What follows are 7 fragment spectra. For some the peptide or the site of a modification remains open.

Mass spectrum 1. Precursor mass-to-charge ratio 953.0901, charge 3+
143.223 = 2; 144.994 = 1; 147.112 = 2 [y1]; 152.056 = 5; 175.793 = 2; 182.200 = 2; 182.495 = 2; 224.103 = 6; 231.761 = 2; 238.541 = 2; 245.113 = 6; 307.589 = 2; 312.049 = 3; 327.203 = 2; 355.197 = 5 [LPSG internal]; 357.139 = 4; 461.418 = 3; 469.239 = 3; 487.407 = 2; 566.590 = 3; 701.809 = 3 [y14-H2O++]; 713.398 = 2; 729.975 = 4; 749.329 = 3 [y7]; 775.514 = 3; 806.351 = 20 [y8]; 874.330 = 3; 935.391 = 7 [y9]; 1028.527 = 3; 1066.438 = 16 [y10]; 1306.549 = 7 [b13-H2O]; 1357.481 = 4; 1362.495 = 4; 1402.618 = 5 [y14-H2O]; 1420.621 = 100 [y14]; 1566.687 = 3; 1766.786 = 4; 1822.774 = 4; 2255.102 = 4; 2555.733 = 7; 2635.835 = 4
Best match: EEGSFTEGLSEASLPSGLMEGSAEDAEK, about even
Precursor neutral mass: 2856.248 Da

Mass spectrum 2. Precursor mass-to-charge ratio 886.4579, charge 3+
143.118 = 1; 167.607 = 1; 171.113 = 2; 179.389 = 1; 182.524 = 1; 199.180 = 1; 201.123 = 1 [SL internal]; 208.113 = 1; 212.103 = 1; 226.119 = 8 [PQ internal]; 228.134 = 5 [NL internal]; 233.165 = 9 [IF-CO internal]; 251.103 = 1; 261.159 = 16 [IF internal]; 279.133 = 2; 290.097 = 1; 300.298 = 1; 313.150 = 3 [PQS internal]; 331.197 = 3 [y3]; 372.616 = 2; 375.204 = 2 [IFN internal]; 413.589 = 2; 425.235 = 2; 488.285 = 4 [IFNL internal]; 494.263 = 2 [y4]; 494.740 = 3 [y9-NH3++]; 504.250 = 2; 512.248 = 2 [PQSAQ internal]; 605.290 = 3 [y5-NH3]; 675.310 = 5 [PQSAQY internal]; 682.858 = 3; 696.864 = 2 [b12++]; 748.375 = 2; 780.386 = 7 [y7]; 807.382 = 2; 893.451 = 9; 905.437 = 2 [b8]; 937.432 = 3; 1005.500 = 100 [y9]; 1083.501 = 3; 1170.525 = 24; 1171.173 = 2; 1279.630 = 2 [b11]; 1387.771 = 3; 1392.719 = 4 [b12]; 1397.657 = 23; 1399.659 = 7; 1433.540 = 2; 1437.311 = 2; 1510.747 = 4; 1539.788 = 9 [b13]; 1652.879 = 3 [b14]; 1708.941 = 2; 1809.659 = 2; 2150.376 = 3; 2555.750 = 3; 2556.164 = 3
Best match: TTSLYTTHIFNLFIPQSAQYPSK, highly likely
Chemical formula: C124H185N29O36; Calculated mass: 2656.3537 Da; Bond coverage: 8 of 22; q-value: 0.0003; Precursor neutral mass: 2656.352 Da

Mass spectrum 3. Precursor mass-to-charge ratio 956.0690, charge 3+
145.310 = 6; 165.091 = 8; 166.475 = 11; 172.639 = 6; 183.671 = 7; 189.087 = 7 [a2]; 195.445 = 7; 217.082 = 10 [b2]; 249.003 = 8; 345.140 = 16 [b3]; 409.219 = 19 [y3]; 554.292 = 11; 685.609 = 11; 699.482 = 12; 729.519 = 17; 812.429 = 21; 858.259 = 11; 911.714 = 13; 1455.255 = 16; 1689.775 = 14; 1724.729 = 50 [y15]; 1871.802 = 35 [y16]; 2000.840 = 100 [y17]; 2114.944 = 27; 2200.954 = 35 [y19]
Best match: SEQSSM[Oxidation]SIEFGQESPEHSFAMDFSR, more likely than not; else SEQSSMSIEFGQESPEHSFAM[Oxidation]DFSR, less likely
The doubt is over which residue is modified.
From protein: Microtubule-associated protein 1B (Map1b, B2RQQ5); Species: Mus musculus; Precursor neutral mass: 2865.185 Da

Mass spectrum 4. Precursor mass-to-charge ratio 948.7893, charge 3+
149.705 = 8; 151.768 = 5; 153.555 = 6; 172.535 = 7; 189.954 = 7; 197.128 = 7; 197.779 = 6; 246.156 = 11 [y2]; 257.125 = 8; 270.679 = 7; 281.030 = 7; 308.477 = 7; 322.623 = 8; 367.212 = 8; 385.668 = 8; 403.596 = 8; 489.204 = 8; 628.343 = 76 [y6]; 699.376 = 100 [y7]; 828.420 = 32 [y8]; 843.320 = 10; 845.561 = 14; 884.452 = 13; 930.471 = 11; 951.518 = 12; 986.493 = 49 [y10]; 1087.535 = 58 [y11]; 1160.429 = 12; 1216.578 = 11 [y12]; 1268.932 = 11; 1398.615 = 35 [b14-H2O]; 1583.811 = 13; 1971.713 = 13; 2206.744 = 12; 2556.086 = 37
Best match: IDWGDDAAAASEITVLETGTEAPEGVAR, highly likely
Chemical formula: C121H190N32O47; Calculated mass: 2843.3461 Da; Bond coverage: 7 of 27; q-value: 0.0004; From protein: CDK5 regulatory subunit-associated protein 3 (Cdk5rap3, Q99LM2); Species: Mus musculus; Precursor neutral mass: 2843.346 Da

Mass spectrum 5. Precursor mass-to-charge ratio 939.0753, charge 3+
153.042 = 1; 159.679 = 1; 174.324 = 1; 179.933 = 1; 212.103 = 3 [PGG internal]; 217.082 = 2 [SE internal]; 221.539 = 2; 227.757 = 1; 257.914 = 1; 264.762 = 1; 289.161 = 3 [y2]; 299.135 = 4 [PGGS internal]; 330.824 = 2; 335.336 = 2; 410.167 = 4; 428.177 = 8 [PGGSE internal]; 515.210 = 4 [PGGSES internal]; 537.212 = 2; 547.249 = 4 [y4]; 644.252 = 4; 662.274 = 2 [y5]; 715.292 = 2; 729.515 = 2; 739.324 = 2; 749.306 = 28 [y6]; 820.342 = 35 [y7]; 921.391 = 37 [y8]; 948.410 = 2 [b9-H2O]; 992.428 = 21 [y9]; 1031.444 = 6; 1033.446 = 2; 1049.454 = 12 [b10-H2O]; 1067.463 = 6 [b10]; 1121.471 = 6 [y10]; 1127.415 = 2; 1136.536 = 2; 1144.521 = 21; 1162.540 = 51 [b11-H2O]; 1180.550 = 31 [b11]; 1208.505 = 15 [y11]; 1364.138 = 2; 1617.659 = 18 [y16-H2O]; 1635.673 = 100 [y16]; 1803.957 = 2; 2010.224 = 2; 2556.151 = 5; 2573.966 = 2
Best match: EPASSIHDETLPGGSESEATASDEENR, highly likely
Chemical formula: C112H175N33O52; Calculated mass: 2814.2064 Da; Bond coverage: 11 of 26; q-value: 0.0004; From protein: Microtubule-associated protein 1B (Map1b, P14873); Species: Mus musculus; Precursor neutral mass: 2814.204 Da

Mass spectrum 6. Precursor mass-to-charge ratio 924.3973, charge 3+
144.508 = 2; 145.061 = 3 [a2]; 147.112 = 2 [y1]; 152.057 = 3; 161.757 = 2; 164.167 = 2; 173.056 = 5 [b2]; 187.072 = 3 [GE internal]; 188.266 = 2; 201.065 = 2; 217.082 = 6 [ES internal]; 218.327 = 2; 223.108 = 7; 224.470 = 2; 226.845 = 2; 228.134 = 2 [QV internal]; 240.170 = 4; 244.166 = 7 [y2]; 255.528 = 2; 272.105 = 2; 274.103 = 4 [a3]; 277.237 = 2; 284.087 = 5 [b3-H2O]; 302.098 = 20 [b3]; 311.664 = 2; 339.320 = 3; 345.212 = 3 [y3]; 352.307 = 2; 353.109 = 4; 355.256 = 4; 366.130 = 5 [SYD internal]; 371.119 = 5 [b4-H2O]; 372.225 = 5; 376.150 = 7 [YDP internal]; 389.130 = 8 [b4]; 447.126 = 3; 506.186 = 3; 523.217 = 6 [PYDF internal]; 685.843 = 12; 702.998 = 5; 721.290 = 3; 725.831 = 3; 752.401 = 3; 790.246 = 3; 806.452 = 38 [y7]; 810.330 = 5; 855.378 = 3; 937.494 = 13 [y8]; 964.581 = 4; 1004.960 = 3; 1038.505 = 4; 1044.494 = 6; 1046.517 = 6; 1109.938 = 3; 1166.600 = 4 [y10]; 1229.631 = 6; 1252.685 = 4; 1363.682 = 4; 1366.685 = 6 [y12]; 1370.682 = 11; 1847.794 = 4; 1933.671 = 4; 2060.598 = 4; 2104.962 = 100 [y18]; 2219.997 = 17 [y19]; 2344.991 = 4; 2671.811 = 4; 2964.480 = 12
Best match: DGESYDPYDFSEAETQMPQVHTPK, almost certain
Chemical formula: C120H171N29O45S; Calculated mass: 2770.1705 Da; Bond coverage: 12 of 23; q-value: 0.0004; From protein: DNA replication licensing factor MCM3 (Mcm3, P25206); Species: Mus musculus; Precursor neutral mass: 2770.170 Da

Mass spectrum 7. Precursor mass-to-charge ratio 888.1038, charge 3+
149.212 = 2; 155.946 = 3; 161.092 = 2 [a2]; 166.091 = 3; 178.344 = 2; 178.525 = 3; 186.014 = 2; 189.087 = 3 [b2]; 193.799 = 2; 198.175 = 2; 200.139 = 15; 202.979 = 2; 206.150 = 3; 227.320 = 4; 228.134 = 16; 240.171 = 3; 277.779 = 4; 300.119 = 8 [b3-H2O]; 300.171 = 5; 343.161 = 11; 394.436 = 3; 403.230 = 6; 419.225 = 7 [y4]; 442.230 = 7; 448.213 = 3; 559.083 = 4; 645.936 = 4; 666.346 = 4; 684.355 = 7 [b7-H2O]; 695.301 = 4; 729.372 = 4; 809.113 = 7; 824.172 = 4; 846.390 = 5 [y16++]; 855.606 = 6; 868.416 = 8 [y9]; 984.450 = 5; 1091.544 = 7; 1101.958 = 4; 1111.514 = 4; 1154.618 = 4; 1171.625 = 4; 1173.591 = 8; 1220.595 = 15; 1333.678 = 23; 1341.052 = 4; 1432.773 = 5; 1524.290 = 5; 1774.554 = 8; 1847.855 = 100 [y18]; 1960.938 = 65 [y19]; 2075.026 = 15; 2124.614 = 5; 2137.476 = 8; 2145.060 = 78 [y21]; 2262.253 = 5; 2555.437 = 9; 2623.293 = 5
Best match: TSESLALIGVDHSLQQDGSSAFGSQK, highly likely
Chemical formula: C112H180N32O43; Calculated mass: 2661.2882 Da; Bond coverage: 7 of 25; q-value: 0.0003; From protein: Cyclin-T1 (Ccnt1, Q9QWV9); Species: Mus musculus; Precursor neutral mass: 2661.290 Da

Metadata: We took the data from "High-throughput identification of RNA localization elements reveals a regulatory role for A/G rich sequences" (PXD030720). The sample was prepared from Mus musculus. The peptides come from proteins digested with trypsin. Mass spectrometer: Q Exactive HF. Fragment m/z values are singly charged equivalents where a charge could be assigned, and as recorded otherwise.